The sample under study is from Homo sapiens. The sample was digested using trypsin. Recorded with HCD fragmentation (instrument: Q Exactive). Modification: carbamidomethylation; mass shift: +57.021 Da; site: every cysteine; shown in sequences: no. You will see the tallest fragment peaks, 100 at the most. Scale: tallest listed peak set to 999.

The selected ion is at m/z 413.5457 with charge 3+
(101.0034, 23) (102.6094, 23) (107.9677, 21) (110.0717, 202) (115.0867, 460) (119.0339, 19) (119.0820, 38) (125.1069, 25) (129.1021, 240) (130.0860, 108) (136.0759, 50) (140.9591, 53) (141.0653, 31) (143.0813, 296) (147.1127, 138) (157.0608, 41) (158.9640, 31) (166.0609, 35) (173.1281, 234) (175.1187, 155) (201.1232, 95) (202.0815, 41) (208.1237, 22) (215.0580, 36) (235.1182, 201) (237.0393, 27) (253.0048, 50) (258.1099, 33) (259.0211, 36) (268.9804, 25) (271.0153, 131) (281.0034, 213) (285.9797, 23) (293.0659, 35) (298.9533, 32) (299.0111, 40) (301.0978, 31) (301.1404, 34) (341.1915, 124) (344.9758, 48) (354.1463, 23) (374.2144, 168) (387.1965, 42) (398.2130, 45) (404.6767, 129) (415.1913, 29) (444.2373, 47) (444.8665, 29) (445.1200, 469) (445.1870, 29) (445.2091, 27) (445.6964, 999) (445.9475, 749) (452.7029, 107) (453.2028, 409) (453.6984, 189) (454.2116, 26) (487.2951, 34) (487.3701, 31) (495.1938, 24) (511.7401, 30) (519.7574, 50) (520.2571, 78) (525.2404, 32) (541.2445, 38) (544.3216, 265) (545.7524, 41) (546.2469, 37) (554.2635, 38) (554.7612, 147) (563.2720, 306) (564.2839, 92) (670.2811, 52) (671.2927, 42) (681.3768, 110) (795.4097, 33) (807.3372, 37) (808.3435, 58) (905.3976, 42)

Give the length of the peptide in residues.
Number of residues: 11.

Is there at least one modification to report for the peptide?
None.

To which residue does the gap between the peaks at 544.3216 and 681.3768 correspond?
Gap of 137.0552 observed, consistent with residue mass 137.0589 for histidine (H).

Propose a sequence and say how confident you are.
LSNENHGIAQR
Certainty: almost certain

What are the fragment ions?
y1+ at 175.1187, y3+ at 374.2144, y4+ at 487.2951, y5+ at 544.3216, y6+ at 681.3768, y6++ at 341.1915, y7++ at 398.2130, y9++ at 519.7574, y10++ at 563.2720, b2+ at 201.1232, y10-H2O++ at 554.2635, y10-NH3++ at 554.7612, a2+ at 173.1281, int NENH at 495.1938, imm H at 110.0717

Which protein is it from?
Inter-alpha-trypsin inhibitor heavy chain H2 (ITIH2, P19823), residues 465 to 475.

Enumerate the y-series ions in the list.
y1, y3, y4, y5, y6, y7, y9 and y10.

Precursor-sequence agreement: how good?
Theory gives m/z 413.5461; the error is then -0.9 ppm.